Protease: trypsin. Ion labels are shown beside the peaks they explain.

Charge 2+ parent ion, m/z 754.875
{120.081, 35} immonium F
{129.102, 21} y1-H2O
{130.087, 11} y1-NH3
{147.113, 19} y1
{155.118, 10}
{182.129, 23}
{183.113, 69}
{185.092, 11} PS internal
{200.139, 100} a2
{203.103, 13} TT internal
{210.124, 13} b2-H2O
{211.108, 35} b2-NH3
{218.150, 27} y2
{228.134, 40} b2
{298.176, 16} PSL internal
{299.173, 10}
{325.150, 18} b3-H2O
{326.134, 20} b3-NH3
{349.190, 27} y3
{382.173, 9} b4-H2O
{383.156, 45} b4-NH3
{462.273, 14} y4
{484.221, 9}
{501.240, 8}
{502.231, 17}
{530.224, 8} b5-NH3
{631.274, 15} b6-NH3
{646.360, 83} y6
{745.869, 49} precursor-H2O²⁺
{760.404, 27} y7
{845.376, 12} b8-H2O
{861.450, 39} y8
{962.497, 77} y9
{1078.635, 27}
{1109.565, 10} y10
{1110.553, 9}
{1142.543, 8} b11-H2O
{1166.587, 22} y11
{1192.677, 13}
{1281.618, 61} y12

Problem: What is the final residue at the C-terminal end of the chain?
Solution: Lysine [K].

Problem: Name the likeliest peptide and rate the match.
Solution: QVDGFTTNPSLMAK
Estimated confidence: very strong

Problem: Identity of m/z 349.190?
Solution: For m/z 349.190, the assignment is y3: the last 3 residues (MAK), charge 1+.

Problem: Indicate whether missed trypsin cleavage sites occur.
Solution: Missed cleavages: none.

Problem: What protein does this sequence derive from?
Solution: Transaldolase (GAY51_06155, A0A6A9GXM1), residues 26 to 39 (other genes whose proteins hold it: 3).

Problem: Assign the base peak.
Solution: m/z 200.139 is labelled a2, which refers to the first 2 residues (QV), charge 1+, minus CO.